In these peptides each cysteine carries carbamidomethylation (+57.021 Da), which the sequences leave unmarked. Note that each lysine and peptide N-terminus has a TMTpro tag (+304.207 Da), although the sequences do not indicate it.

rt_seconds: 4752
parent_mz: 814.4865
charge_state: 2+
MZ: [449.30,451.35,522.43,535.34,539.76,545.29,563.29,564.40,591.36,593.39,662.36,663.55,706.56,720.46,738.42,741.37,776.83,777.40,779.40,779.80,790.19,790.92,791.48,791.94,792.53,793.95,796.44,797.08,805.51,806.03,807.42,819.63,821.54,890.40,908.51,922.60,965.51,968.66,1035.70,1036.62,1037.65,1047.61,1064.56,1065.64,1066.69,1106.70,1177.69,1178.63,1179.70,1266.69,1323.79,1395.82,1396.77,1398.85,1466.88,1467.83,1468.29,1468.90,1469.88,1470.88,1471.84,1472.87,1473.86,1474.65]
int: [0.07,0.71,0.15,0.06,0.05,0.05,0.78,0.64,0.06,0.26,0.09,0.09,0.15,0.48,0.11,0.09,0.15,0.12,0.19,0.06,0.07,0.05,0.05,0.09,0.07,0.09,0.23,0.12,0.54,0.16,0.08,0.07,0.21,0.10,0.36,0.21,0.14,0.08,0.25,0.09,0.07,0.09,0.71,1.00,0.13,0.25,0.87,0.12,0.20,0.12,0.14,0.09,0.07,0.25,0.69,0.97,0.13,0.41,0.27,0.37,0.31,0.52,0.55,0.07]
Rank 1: GSNPFTGVLK
Assignment confidence: confident
PTMs: only the fixed ones
Calculated monoisotopic mass: 1626.9590 Da
Error: -0.4 ppm
Explained intensity: 49%
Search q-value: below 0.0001
Source protein: Ferric hydroxamate ABC transporter, periplasmic substrate binding protein FhuD (KY5_0692c, A0A291Q1U5)
Position in protein: 274-283
Fragment ions:
ion	m/z
y7	1065.64
b9	1177.69
b3	563.29
b8	1064.56
y1	451.35
y2	564.40
precursor-18(2+)	805.51
y4	720.46
b6	908.51
y5	821.54
y8	1179.70
a5	779.40
b7	965.51
y7+i	1066.69
b9+i	1178.63
y9	1266.69
b6-18	890.40
y3	663.55
y7-18 or b8-17	1047.61
b5	807.42
y6	968.66
b2	449.30
a3	535.34
b3-18	545.29

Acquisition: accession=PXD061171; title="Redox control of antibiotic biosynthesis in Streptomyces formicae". The material is from Streptomyces formicae. Conditions of this sample: material: whole-cell biomass; medium: SFM agar; time: 5 days growth. Proteolytic enzyme: trypsin. MS2 spectra: CID, acquired on Orbitrap Eclipse. Fragment m/z values are accurate only to about 0.5.